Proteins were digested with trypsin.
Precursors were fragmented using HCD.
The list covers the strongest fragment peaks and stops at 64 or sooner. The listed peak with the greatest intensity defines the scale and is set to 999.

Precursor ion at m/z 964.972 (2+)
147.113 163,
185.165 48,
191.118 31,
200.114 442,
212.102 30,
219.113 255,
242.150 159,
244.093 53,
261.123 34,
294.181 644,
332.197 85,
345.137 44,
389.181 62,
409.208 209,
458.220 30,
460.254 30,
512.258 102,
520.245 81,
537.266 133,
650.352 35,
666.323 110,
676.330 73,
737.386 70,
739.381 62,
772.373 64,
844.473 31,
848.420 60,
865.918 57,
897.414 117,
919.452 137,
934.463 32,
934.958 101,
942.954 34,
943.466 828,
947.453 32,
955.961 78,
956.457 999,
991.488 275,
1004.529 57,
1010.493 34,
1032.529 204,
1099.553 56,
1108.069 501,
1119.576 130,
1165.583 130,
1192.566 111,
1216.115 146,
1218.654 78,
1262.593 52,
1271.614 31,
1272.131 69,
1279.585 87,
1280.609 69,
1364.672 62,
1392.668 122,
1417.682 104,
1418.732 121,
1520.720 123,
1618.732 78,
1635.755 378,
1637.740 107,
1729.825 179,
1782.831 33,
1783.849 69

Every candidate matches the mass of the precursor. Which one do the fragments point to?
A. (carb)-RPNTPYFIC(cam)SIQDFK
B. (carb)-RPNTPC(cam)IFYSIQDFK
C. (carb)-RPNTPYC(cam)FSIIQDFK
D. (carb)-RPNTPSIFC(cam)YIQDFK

Candidate A: (carb)-RPNTPYFIC(cam)SIQDFK. Matched b and y ions: 20 for A, 16 for B, 15 for C and 14 for D.

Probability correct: 99%
Labelled peaks: y1 (147.113), y2 (294.181), y3 (409.208), y4 (537.266), y5 (650.352), y6 (737.386), y7 (897.414), y8 (1010.493), y11 (1417.682), y14 (1729.825), b1 (200.114), b4 (512.258), b6 (772.373), b8 (1032.529), b9 (1192.566), b10 (1279.585), b11 (1392.668), b12 (1520.720), b13 (1635.755), b14 (1782.831), y4-NH3 (520.245), b13-NH3 (1618.732), a8 (1004.529), a11 (1364.672), precursor-H2O++ (955.961), precursor-NH3++ (956.457), int. PN (212.102), int. IQ (242.150), int. QD (244.093), int. PY (261.123), b14 13C (1783.849)